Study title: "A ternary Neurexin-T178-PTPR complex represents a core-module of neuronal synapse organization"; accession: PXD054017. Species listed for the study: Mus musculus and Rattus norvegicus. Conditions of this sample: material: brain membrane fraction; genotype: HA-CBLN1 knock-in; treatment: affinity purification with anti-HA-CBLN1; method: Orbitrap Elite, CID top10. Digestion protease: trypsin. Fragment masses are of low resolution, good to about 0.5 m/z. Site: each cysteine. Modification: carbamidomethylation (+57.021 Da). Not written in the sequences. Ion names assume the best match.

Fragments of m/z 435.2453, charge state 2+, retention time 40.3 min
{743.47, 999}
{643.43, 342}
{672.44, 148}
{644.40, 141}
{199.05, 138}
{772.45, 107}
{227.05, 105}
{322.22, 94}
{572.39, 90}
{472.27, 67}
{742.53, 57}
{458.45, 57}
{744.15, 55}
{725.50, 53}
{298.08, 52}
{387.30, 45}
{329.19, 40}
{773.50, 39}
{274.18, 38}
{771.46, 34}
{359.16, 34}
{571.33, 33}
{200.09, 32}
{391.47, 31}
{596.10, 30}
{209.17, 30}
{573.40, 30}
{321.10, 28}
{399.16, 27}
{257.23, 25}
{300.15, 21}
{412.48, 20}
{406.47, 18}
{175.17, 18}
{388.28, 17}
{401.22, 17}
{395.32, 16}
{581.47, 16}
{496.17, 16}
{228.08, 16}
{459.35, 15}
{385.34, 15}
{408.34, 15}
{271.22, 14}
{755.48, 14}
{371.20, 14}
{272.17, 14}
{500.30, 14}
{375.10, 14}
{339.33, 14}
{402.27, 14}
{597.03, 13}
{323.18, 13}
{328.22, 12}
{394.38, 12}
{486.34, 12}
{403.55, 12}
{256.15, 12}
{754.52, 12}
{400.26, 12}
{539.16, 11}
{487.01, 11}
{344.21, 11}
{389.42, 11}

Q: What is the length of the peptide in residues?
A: 8 residues long.

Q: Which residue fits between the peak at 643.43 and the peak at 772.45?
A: With a residue mass of 129.04, glutamate (E) matches the gap of 129.02.

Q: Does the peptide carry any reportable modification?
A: No reportable modification.

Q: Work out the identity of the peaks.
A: 274.18 [y2 +VR]; 387.30 [y3 +L]; 458.45 [y4 +A]; 572.39 [y5 +N]; 643.43 [y6 +A]; 322.22 [y6^2]; 772.45 [y7 +E]; 227.05 [b2 +PE]; 298.08 [b3 +A]; 257.23 [y2-NH3]; 209.17 [b2-H2O]; 199.05 [a2]; 459.35 [y4 isotope]; 573.40 [y5 isotope]; 644.40 [y6 isotope]; 773.50 [y7 isotope]

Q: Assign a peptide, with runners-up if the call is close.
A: PEANALVR
Reliability: very strong
Competing matches: none

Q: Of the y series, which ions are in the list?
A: y2, y3, y4, y5, y6 and y7.

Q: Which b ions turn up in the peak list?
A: b2 and b3.

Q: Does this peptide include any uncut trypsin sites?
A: Missed cleavages: none.

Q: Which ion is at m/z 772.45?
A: m/z 772.45 is due to y7, that is, the last 7 residues (EANALVR), charge 1+.